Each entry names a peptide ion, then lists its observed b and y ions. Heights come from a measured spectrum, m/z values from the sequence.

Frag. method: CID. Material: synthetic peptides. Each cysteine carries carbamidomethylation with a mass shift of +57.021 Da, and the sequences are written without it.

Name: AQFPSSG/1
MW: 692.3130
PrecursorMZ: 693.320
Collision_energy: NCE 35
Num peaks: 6
250.103 2 y3
347.171 100 b3
444.224 1 b4
494.225 80 y5
531.256 3 b5
618.288 28 b6

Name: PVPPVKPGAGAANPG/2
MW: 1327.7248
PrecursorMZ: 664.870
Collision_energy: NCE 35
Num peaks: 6
566.809 100 y13++
578.827 3 b13++
618.397 2 b6
627.354 2 b14++
1132.611 3 y13
1156.647 1 b13

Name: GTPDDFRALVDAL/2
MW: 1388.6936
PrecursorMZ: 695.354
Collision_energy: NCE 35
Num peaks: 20
318.166 5 y3
417.234 4 y4
486.183 1 b5
487.241 1 b9++
530.318 1 y5
536.775 2 b10++
594.288 8 b11++
601.356 2 y6
616.320 100 y11++
629.807 33 b12++
633.251 1 b6
757.457 2 y7
789.353 3 b7
860.390 2 b8
904.525 4 y8
973.474 14 b9
1019.552 1 y9
1072.542 21 b10
1187.569 3 b11
1231.632 3 y11

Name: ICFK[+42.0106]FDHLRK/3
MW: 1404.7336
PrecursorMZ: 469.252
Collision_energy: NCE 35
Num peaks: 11
274.122 12 b2
277.182 6 y4++
408.230 1 y6++
421.190 1 b3
427.199 2 b6++
493.283 5 y7++
553.357 2 y4
566.817 100 y8++
630.321 1 b9++
646.832 61 y9++
853.391 1 b6